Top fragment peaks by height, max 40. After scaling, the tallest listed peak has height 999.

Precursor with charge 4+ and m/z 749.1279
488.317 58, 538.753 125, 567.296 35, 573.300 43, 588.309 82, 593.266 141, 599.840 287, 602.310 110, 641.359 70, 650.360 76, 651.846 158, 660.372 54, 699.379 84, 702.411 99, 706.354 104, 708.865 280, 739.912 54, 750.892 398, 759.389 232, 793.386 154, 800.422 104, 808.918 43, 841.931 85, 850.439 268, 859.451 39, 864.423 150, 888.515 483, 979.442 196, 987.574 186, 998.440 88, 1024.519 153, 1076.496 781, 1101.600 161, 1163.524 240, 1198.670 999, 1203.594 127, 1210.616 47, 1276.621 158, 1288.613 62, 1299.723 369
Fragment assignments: 593.266 (y6), 706.354 (y7 +L), 793.386 (y8 +S), 864.423 (y9 +A), 979.442 (y10 +D), 1076.496 (y11 +P), 538.753 (y11^2+), 1163.524 (y12 +S), 1276.621 (y13 +I), 1203.594 (b11), 602.310 (b11^2+), 651.846 (b12^2+ +V), 708.865 (b13^2+ +N), 759.389 (b14^2+ +T), 808.918 (b15^2+ +V), 859.451 (b16^2+ +T), 573.300 (b16^3+), 800.422 (b15-17^2+), 850.439 (b16-18^2+)
Call: KLFDLAGHTGYVNTVTISPDASLC(pam)ASGGK
Estimated probability: 0.35
Other possibilities: none of these 0.65

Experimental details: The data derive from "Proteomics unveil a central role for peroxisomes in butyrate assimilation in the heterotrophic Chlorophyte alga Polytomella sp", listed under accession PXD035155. The biological material was derived from Polytomella sp. SAG 198.80. Proteins were subjected to digestion with trypsin. Recorded on Q Exactive HF.